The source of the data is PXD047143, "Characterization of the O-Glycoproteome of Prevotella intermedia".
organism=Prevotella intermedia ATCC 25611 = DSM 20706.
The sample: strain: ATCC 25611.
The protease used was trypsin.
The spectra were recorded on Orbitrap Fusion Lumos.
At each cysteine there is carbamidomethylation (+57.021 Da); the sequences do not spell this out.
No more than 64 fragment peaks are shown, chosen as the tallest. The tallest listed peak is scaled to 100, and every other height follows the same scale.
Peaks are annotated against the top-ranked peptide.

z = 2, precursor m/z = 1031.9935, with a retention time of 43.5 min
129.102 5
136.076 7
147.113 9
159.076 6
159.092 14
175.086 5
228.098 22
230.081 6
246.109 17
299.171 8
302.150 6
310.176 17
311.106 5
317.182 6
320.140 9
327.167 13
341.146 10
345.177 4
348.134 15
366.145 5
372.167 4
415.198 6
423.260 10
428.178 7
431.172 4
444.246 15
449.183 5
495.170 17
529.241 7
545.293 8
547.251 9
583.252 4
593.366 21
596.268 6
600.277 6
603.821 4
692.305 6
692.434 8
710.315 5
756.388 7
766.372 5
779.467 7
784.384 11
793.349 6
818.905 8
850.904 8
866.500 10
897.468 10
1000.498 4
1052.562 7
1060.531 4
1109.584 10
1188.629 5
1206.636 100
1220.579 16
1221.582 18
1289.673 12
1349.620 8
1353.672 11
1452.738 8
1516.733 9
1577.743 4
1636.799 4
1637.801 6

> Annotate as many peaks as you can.
m/z 147.11: y1
m/z 310.18: y2
m/z 423.26: y3
m/z 593.37: y5
m/z 692.43: y6
m/z 779.47: y7
m/z 866.50: y8
m/z 1052.56: y10
m/z 1109.58: y11
m/z 1206.64: y12
m/z 603.82: y12^2+
m/z 1353.67: y13
m/z 1516.73: y14
m/z 159.08: b2
m/z 246.11: b3
m/z 345.18: b4
m/z 547.25: b5
m/z 710.32: b6
m/z 129.10: y1-H2O
m/z 1188.63: y12-H2O
m/z 1289.67: y13-CH4SO
m/z 1452.74: y14-CH4SO
m/z 850.90: y15-H2O^2+
m/z 228.10: b3-H2O
m/z 327.17: b4-H2O
m/z 529.24: b5-H2O
m/z 692.31: b6-H2O
m/z 793.35: b7-CH4SO
m/z 317.18: a4
m/z 302.15: int(VW(ox))
m/z 311.11: int(YM(ox))
m/z 341.15: int(PGGE)
m/z 366.15: int(W(ox)Y)
m/z 428.18: int(PGGES)
m/z 136.08: imm(Y)
m/z 159.09: imm(W)

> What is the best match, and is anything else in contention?
TGSVW(ox)YM(ox)PGGESSVGLLYK, probability 90%

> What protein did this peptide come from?
Fe/B12 periplasmic-binding domain-containing protein (PIOMA14_I_0832, A0A0S3UIK0), residues 245 to 263; it is shared, with other genes numbering 12.

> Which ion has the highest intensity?
m/z 1206.636, ion y12, the last 12 residues (PGGESSVGLLYK), charge 1+.